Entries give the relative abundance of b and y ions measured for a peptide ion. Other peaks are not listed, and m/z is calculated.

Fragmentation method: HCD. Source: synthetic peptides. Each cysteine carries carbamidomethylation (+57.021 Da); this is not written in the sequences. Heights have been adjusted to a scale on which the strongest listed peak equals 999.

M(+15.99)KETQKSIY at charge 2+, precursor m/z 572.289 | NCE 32
182.081=775 (y1+)|276.138=418 (b2+)|295.165=520 (y2+)|381.694=245 (b6++)|405.180=285 (b3+)|425.210=999 (b7++)
481.752=754 (b8++)|510.292=173 (y4+)|634.286=489 (b5+)|638.351=204 (y5+)|739.398=214 (y6+)|762.381=306 (b6+)
849.413=285 (b7+)|868.441=459 (y7+)

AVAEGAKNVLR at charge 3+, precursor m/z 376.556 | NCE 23
171.113=80 (b2+)|175.119=10 (y1+)|379.238=80 (y7++)|443.759=70 (y8++)|479.277=999 (y9++)|501.314=20 (y4+)
528.812=120 (y10++)|629.409=20 (y5+)|757.468=30 (y7+)

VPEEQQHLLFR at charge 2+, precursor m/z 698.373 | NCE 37
175.119=539 (y1+)|197.128=220 (b2+)|322.187=370 (y2+)|326.171=90 (b3+)|435.271=579 (y3+)|455.214=70 (b4+)
535.791=180 (y8++)|548.355=460 (y4+)|600.312=190 (y9++)|648.838=989 (y10++)|685.414=879 (y5+)|813.473=629 (y6+)
941.532=619 (y7+)|1070.574=929 (y8+)|1199.617=999 (y9+)|1296.670=290 (y10+)

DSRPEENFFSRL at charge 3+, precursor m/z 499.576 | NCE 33
132.102=80 (y1+)|203.066=50 (b2+)|261.655=60 (y4++)|288.203=40 (y2+)|293.135=20 (b5++)|335.190=40 (y5++)
357.656=40 (b6++)|359.167=200 (b3+)|375.235=999 (y3+)|414.678=40 (b7++)|456.220=10 (b4+)|488.212=50 (b8++)
522.303=899 (y4+)|585.263=180 (b5+)|647.831=20 (y10++)|669.372=200 (y5+)|714.305=210 (b6+)|783.415=50 (y6+)
828.348=300 (b7+)|975.417=40 (b8+)

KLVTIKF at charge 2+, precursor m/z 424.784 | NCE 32
166.086=695 (y1+)|242.186=521 (b2+)|294.181=999 (y2+)|341.255=217 (b3+)|407.265=348 (y3+)|442.302=261 (b4+)
508.313=261 (y4+)|555.386=348 (b5+)|607.381=391 (y5+)|683.481=87 (b6+)|720.465=217 (y6+)

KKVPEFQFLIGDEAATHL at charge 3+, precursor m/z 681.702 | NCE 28
129.102=689 (b2++)|132.102=500 (y1+)|269.161=270 (y2+)|356.266=160 (b3+)|370.208=160 (y3+)|429.248=80 (b7++)
441.246=210 (y4+)|453.318=70 (b4+)|463.733=140 (y9++)|502.782=300 (b8++)|512.283=90 (y5+)|559.324=509 (b9++)
615.866=290 (b10++)|641.325=180 (y6+)|756.352=170 (y7+)|813.374=999 (y8+)|837.448=110 (b15++)|926.458=569 (y9+)
956.502=280 (b17++)|958.002=150 (y17++)|1004.556=150 (b8+)|1039.542=170 (y10+)|1117.641=190 (b9+)

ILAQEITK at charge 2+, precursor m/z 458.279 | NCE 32
147.113=40 (y1+)|227.175=190 (b2+)|248.160=120 (y2+)|361.245=110 (y3+)|401.737=10 (y7++)|490.287=100 (y4+)
555.314=30 (b5+)|618.346=110 (y5+)|689.383=999 (y6+)|802.467=400 (y7+)

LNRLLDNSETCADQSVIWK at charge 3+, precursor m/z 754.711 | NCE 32
147.113=300 (y1+)|228.134=40 (b2+)|333.192=999 (y2+)|363.219=30 (b6++)|384.235=210 (b3+)|420.240=20 (b7++)
446.276=430 (y3+)|463.756=90 (b8++)|497.319=160 (b4+)|528.278=60 (b9++)|545.345=140 (y4+)|553.769=70 (y9++)
578.801=80 (b10++)|604.292=60 (y10++)|610.404=470 (b5+)|632.377=270 (y5+)|712.330=20 (y12++)|725.430=679 (b6+)
751.849=50 (b13++)|760.435=220 (y6+)|839.473=430 (b7+)|859.394=50 (b15++)|875.462=529 (y7+)|926.505=330 (b8+)
946.499=609 (y8+)|1055.548=629 (b9+)|1106.530=380 (y9+)|1156.596=220 (b10+)|1207.578=290 (y10+)|1316.626=50 (b11+)
1336.620=40 (y11+)|1387.663=30 (b12+)|1502.690=50 (b13+)